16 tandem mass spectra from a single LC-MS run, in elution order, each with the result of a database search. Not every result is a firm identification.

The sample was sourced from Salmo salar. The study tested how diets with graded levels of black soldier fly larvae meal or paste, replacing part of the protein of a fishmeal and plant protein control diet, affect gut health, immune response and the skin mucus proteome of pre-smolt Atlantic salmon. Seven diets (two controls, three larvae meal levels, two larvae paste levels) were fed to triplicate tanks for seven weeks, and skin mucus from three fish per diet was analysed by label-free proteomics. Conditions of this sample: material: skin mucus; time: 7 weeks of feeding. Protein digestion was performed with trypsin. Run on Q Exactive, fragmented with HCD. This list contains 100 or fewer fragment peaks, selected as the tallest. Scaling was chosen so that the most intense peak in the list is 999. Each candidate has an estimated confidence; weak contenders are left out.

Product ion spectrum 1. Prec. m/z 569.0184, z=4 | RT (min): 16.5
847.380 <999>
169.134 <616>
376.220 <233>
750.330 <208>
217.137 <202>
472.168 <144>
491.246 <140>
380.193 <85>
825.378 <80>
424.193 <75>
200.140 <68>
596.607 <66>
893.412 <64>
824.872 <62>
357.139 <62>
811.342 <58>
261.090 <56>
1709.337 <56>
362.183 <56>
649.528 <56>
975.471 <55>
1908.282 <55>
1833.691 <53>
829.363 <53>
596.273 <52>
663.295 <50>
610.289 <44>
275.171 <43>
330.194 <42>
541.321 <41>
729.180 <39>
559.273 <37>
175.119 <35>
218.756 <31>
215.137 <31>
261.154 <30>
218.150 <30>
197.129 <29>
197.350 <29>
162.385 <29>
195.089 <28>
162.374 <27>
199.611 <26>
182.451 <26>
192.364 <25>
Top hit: LMELHGEGGGSSAAKPSGDDTGAK with an M+1 precursor
Conf.: probable
Calculated mass: 2271.0437 Da | Organism: Salmo salar | Residues whose order the peaks leave open: L1-L4, G6-S12, G18-D19, A23-K24
Marked peaks:
y9 847.380
y4 376.220
y8 750.330
a2 217.137
PSGDD internal 472.168
y5 491.246
ELH internal 380.193
b18-NH3^2 825.378
y9^2 424.193
y2-H2O 200.140
y20^2 893.412
y19^2 824.872
PSGD internal 357.139
ME internal 261.090
ELH-H2O internal 362.183
y10 975.471
y9-H2O 829.363
y7 663.295
y3 275.171
y12^2 559.273
y2 218.150
HG internal 195.089

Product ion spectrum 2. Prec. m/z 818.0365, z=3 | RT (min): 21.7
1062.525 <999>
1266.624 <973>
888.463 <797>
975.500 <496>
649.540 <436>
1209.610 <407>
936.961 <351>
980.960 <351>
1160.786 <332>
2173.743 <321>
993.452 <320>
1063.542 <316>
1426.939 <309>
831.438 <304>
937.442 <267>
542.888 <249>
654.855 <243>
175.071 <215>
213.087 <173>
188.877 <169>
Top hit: SSGSMSGGFGSSRGFSSGGGGGGGSVRK with an M+1 precursor
Conf.: probable
Calculated mass: 2450.0993 Da | Organism: Salmo salar | Residues whose order the peaks leave open: G3-R13, G19-K28
Marked peaks:
y13 1062.525
y15 1266.624
y11 888.463
y12 975.500
y14 1209.610
y10 831.438
b2 175.071

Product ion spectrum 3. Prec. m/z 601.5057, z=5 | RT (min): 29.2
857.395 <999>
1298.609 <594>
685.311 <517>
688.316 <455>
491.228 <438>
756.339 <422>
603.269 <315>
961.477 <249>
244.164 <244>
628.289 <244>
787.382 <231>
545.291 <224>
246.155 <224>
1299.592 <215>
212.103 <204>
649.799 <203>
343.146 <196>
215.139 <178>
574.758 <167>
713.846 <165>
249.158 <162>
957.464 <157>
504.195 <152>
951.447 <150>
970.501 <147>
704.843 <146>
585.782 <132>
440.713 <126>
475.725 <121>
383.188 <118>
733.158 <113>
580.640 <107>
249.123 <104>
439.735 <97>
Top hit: ALNDHHVYLEGTLLKPNMVTAGHSC(cam)PK with an M+1 precursor
Conf.: probable
Calculated mass: 3001.4902 Da | Residues whose order the peaks leave open: A1-H6, E10-L14, P16-V19, S24-C25, P26-K27
Marked peaks:
y8 857.395
y12 1298.609
y6 685.311
b6 688.316
y4 491.228
y7 756.339
y18-H2O^2 961.477
y2 244.164
y5 628.289
b7 787.382
PN internal 212.103
y12^2 649.799
PNM internal 343.146
TL internal 215.139
y13^2 713.846
NDHH internal 504.195
y18^2 970.501
y13-H2O^2 704.843
b8^2 475.725

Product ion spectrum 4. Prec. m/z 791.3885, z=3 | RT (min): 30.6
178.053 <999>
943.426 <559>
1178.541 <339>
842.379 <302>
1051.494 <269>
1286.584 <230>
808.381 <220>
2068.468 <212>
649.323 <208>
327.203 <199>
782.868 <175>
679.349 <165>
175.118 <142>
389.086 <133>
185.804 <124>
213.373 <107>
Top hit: GVIGLQMGSNKGASQTGMSYGATR with an M+1 precursor
Conf.: probable
Calculated mass: 2370.1420 Da | Residues whose order the peaks leave open: G1-I3, L5-G8, S9-K11, G12-Q15, G17-T23
Marked peaks:
y9 943.426
y8 842.379
y21^2 1051.494
y13 1286.584
y16^2 808.381
b4 327.203
y1 175.118

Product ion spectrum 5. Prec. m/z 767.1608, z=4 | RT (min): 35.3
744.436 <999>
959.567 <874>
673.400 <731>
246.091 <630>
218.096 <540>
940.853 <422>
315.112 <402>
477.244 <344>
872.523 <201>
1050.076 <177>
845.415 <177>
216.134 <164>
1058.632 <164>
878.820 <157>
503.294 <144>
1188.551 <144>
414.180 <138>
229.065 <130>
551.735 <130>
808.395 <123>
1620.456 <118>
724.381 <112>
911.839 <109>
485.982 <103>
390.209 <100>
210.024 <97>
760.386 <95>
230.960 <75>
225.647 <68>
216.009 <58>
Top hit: NMSVIAHVDHGKSTLTDSLVSKAGIIAGSR with an M+1 precursor
Conf.: probable
Calculated mass: 3063.6135 Da | Organism: Salmo salar | Residues whose order the peaks leave open: N1-M2, S3-L19, S21-K22, G24-I25, A27-R30
Marked peaks:
y8 744.436
y10 959.567
y7 673.400
b2 246.091
a2 218.096
b3-H2O 315.112
KS internal 216.134
y11 1058.632
y5 503.294
b4-H2O 414.180
b2-NH3 229.065
y4 390.209

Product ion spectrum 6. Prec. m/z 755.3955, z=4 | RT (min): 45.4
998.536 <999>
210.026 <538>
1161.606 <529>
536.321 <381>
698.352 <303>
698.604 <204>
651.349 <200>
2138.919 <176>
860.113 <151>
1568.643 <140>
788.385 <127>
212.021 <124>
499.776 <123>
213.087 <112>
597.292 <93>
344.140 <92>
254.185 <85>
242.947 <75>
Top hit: LIPDSVGKDIEKAC(cam)QSIYPLHDVYVR with an M+3 precursor
Conf.: uncertain
Marked peaks:
y8 998.536
y9 1161.606
y4 536.321
y5 651.349
y8^2 499.776
PD internal 213.087

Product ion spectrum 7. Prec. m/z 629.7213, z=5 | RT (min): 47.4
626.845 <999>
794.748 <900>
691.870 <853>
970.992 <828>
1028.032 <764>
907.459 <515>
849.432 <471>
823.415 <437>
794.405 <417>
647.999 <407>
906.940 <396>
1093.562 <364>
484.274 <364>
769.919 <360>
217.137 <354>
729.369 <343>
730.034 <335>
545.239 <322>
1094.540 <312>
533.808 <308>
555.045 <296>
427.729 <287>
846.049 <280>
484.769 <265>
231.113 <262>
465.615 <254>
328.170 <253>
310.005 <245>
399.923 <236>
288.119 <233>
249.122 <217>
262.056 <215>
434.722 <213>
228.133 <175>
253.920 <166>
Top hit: GAFTGEISPVMIKDC(cam)GVEWVILGHSERR with an M+1 precursor
Conf.: probable
Calculated mass: 3142.5692 Da | Organism: Salmo salar | Residues whose order the peaks leave open: G1-I7, P9-I12, C15-E18, L22-R28
Marked peaks:
y10^2 626.845
y16^2 970.992
y14^2 849.432
y21^3 823.415
y20^3 794.405
y15^2 906.940
y8^2 484.274
b6-H2O 545.239
y9^2 533.808
y7^2 427.729
PVM internal 328.170
TGE internal 288.119

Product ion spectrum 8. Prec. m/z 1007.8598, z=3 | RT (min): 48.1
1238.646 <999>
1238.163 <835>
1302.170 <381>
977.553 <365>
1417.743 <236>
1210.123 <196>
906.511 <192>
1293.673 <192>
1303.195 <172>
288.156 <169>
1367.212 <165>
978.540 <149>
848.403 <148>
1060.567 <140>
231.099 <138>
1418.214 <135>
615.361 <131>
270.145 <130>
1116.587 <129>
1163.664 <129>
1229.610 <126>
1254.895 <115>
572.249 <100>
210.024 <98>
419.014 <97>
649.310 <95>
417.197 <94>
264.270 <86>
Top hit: SVTEQGGELSNEERNLLSVAYKNVVGAR with an M+2 precursor
Conf.: uncertain
Competing matches: SVTEQGGELSNEERN(deam)LLSVAYKNVVGAR with an M+1 precursor, outside chance; SVTEQGGELSN(deam)EERNLLSVAYKNVVGAR with an M+1 precursor, outside chance
Marked peaks (best match):
y23^2 1238.163
y24^2 1302.170
y9 977.553
y8 906.511
y24-NH3^2 1293.673
b3 288.156
TE internal 231.099
y6 615.361
b3-H2O 270.145
y20^2 1116.587
y11 1163.664
b4 417.197

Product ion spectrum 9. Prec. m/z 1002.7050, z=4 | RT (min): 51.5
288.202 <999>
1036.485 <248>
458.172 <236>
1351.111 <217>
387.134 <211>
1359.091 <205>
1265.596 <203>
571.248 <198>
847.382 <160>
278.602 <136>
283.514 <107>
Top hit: C(cam)PEALFQPSFLGMESC(cam)GIHETTYNSIMKC(cam)DVDIR with an M+2 precursor
Conf.: uncertain
Competing matches: C(cam)PEALFQPSFLGM(ox)ESC(cam)GIHETTFNSIMKC(cam)DVDIR with an M+2 precursor, outside chance; C(cam)PEALFQPSFLGMESC(cam)GIHETTYN(deam)SIMKC(cam)DVDIR with an M+1 precursor, outside chance
Marked peaks (best match):
y2 288.202
y8 1036.485
b4 458.172
b3 387.134
b5 571.248

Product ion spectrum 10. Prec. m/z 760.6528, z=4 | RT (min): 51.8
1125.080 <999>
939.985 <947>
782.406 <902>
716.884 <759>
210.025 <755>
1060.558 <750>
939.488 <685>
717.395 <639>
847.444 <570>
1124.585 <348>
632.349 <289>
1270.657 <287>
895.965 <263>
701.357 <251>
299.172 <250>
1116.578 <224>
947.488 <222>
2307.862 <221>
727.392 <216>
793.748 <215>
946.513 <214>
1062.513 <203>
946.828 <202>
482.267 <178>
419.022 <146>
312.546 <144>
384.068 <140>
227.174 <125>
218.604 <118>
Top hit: TVGQLYKEQLSNLMTTLRNTNPNFVR with an M+2 precursor
Conf.: favoured
Competing matches: TVGQLYKEQ(deam)LSNLMTTLRNTNPNFVR with an M+1 precursor, outside chance
Marked peaks (best match):
y19^2 isotope 1125.080
y16^2 isotope 939.985
y13^2 782.406
y12^2 716.884
y16^2 939.488
y7 847.444
y19^2 1124.585
y5 632.349
y15^2 895.965
GQL internal 299.172
y24^3 946.513
b5-NH3 482.267

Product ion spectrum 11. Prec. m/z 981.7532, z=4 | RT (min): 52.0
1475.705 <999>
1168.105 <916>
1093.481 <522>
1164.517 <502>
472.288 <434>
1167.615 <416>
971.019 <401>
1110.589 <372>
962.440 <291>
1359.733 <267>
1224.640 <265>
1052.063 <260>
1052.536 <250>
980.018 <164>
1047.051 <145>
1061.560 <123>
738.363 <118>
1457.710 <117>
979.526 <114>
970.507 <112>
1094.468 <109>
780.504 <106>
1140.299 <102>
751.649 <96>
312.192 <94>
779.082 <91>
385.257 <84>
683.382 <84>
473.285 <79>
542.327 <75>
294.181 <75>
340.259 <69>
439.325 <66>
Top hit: LLIVTDPRADHQPLTEASYVNIPTIAMC(cam)NTDSPLR with an M+2 precursor
Conf.: favoured
Competing matches: LLIVTDPRADHQPLTEASYVN(deam)IPTIAMC(cam)NTDSPLR with an M+1 precursor, outside chance
Marked peaks (best match):
y13 1475.705
y9 1093.481
y10 1164.517
y4 472.288
b21^2 1167.615
b18-NH3^2 971.019
b20^2 1110.589
y8 962.440
b12 1359.733
b19-H2O^2 1052.063
b19-NH3^2 1052.536
y13^2 738.363
y13-H2O 1457.710
b18^2 979.526
b18-H2O^2 970.507
PLT internal 312.192
y3 385.257
PLT-H2O internal 294.181
b3 340.259
b4 439.325

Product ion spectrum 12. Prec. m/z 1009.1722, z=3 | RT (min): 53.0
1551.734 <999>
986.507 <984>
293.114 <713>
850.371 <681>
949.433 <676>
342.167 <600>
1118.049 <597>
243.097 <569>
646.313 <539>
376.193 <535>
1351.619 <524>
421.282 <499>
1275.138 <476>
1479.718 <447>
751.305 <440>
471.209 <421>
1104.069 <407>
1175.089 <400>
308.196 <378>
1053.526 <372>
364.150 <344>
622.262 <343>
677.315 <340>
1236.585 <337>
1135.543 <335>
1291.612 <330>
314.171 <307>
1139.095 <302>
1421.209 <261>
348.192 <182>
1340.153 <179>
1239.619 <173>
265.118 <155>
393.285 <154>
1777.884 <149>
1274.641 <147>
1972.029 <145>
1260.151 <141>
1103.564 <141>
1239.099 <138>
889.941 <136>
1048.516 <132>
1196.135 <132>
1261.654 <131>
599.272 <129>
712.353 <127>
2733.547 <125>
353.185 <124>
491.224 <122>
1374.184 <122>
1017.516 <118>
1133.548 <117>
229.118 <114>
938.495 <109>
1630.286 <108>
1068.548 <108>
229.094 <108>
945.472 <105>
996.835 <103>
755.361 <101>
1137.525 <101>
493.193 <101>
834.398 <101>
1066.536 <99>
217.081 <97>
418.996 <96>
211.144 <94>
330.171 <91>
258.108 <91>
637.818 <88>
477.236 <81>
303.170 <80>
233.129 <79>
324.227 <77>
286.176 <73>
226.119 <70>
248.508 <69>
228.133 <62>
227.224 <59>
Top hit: AIYEAELSELQGQIKDTSVVVEMDNSR with an M+1 precursor
Conf.: probable
Calculated mass: 3023.4757 Da | Residues whose order the peaks leave open: A1-Y3, S8-Q11, G12-I14, N25-R27
Marked peaks:
y7 850.371
y8 949.433
y20^2 1118.049
y3 376.193
y12 1351.619
y23^2 isotope 1275.138
y13 1479.718
y6 751.305
YEA internal 364.150
y5 622.262
b6 677.315
y11 1236.585
y10 1135.543
AEL internal 314.171
b3 348.192
y16 1777.884
y23^2 1274.641
y22^2 1239.099
y9 1048.516
y4 491.224
b17^2 945.472
YEAE internal 493.193
b4 477.236
SVV internal 286.176

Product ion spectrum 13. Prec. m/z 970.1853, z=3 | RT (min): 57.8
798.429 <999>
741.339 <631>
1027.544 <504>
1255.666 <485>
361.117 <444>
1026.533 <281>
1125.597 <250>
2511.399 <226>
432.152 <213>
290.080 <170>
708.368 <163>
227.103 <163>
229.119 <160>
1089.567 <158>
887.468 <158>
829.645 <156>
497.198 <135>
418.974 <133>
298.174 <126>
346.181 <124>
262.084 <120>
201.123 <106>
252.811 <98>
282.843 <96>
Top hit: C(cam)EAAVEALKALVPVTTEVEVPFELHR with an M+1 precursor
Conf.: probable
Calculated mass: 2906.5212 Da | Residues whose order the peaks leave open: C1-E2, V5-V12, P13-E17, E19-V20, P21-R26
Marked peaks:
y6 798.429
y8 isotope 1027.544
b12 1255.666
b3 361.117
y8 1026.533
y9 1125.597
b4 432.152
b2 290.080
VE internal 229.119
PVT internal 298.174
a2 262.084
VT internal 201.123

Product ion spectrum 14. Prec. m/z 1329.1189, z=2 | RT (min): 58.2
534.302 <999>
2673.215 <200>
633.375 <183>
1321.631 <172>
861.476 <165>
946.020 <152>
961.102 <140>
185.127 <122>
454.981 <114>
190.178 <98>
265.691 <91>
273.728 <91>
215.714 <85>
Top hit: ALVFELC(cam)C(cam)NDLTDEDVEVPYVR with an M+1 precursor
Conf.: uncertain
Marked peaks:
y4 534.302
y5 633.375
y11 1321.631
y7 861.476
b2 185.127

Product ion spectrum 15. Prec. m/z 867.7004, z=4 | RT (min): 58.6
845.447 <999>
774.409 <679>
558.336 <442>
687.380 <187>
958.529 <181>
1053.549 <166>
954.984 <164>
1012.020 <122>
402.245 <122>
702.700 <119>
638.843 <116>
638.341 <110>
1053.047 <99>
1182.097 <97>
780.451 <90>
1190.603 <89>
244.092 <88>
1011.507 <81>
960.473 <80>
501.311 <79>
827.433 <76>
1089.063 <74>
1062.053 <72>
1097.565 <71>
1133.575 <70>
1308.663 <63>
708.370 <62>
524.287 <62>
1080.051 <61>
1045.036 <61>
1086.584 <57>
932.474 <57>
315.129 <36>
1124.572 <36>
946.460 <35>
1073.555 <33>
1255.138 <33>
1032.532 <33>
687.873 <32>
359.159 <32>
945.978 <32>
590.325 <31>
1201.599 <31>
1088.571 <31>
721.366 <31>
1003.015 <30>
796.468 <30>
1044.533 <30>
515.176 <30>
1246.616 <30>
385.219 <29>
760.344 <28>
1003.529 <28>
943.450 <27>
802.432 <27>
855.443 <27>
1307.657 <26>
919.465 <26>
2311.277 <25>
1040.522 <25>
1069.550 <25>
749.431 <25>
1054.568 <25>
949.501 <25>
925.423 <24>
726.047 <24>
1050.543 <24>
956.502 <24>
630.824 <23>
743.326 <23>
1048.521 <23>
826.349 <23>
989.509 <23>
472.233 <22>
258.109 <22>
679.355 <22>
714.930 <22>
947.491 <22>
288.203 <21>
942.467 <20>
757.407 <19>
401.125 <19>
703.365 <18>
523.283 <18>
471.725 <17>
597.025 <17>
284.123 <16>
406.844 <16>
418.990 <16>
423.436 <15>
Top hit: QSDSDKVTVIGAGVTLHEALTAADQLASEGVNIR with an M+2 precursor
Conf.: secure
Calculated mass: 3464.7747 Da | Organism: Salmo salar | Residues whose order the peaks leave open: Q1-V7, T8-V9, G11-A12, G13-V14, T15-E18, L20-T21, A23-D24, I33-R34
Marked peaks:
y8 845.447
y7 774.409
y5 558.336
y6 687.380
y9 958.529
b21-NH3^2 1053.549
b19^2 954.984
y3 402.245
b21-H2O^2 1053.047
b24-NH3^2 1182.097
b24^2 1190.603
DQ internal 244.092
b9 960.473
y4 501.311
y8-H2O 827.433
b22-NH3^2 1089.063
b21^2 1062.053
b22^2 1097.565
b21^3 708.370
y10 1086.584
ADQ internal 315.129
b23-NH3^2 1124.572
b19-NH3^2 946.460
b10 1073.555
b19-H2O^2 945.978
b12 1201.599
b22-H2O^2 1088.571
b15-NH3^2 721.366
b20-NH3^2 1003.015
b5-H2O 515.176
y3-NH3 385.219
b7 760.344
b18^2 919.465
y10-NH3 1069.550
b7-NH3 743.326
AAD internal 258.109
b14^2 679.355
y2 288.203
b4-NH3 401.125
b9-H2O^2 471.725

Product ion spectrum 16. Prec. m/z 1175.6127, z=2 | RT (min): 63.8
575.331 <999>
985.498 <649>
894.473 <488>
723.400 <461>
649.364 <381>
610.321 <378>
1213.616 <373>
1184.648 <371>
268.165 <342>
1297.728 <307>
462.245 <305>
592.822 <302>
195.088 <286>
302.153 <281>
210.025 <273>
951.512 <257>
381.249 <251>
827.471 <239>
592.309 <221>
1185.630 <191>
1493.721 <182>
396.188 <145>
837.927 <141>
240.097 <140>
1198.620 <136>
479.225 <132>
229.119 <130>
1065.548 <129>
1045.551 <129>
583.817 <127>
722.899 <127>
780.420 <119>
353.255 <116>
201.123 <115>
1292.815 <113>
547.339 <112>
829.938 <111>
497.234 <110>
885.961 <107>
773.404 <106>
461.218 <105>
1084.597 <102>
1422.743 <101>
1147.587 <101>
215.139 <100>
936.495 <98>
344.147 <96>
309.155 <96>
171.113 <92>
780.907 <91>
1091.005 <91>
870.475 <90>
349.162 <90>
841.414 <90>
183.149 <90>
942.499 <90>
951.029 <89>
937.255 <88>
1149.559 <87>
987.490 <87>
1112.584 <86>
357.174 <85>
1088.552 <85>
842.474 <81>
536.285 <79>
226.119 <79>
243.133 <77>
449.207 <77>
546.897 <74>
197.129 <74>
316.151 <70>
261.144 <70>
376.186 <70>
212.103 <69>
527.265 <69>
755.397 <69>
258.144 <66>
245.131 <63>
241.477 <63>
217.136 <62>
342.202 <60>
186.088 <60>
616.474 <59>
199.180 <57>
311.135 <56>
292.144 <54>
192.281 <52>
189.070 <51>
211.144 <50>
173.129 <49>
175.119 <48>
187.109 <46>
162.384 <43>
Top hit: GHPGIIPPNSTLIFDVELMGLE with an M+1 precursor
Conf.: secure
Calculated mass: 2348.2086 Da | Residues whose order the peaks leave open: G1-H2, P7-T11, M19-G20, L21-E22
Marked peaks:
b6 575.331
b17^2 894.473
b14^2 isotope 723.400
b13^2 649.364
PPNSTL internal 610.321
b12 1184.648
PGI internal 268.165
b13 1297.728
b5 462.245
b12^2 592.822
b2 195.088
LMG internal 302.153
PGII internal 381.249
PPNS internal 396.188
b12-H2O^2 583.817
b14^2 722.899
b15^2 780.420
a6 547.339
b16^2 829.938
PPNST internal 497.234
b17-NH3^2 885.961
y10-H2O 1147.587
DVE internal 344.147
PPN internal 309.155
b4 349.162
b18-NH3^2 942.499
b18^2 951.029
b11^2 536.285
y2-H2O 243.133
y4 449.207
y2 261.144
IFD internal 376.186
VEL internal 342.202
b3 292.144